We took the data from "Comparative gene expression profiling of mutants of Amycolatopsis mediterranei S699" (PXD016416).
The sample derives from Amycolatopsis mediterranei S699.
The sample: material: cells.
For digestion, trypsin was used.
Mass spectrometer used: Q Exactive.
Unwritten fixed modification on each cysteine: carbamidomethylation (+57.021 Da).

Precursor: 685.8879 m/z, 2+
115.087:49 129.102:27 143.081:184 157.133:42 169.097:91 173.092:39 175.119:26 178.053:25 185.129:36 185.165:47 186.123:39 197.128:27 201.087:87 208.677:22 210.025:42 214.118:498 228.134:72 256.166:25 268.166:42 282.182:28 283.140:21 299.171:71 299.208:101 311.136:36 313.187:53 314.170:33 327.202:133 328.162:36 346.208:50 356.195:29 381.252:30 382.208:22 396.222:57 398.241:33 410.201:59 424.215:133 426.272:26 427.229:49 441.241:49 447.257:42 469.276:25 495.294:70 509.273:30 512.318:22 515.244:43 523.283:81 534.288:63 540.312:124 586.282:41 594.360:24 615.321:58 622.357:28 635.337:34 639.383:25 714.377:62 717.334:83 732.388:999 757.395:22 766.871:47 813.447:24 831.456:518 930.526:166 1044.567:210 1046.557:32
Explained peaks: y4 at 346.208 | y5 at 447.257 | y6 at 534.288 | y7 at 635.337 | y8 at 732.388 | y9 at 831.456 | y10 at 930.526 | y11 at 1044.567 | b2 at 143.081 | b3 at 214.118 | b4 at 327.202 | b5 at 441.241 | b6 at 540.312 | b7 at 639.383 | y1-H2O at 129.102 | y8-H2O at 714.377 | y9-H2O at 813.447 | b5-NH3 at 424.215 | b6-NH3 at 523.283 | b7-NH3 at 622.357 | a2 at 115.087 | a3 at 186.123 | a4 at 299.208 | a6 at 512.318 | int AL-CO at 157.133 | int AL at 185.129 | int VP at 197.128 | int LN at 228.134 | int AAL at 256.166 | int ALN at 299.171 | int NVV at 313.187 | int ALNV at 398.241 | int LNVV at 426.272 | int PTSTGA at 515.244
Match: AAALNVVPTSTGAAK
Estimated probability: 99%
Mods: none; Precursor mass error: +3.4 ppm; Backbone bonds with an ion: 10 of 14; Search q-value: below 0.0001; From protein: Glyceraldehyde-3-phosphate dehydrogenase (RAM_14220, A0A9R0NVE4); Organism: Amycolatopsis mediterranei; Order not fixed by the main ion series: G12-K15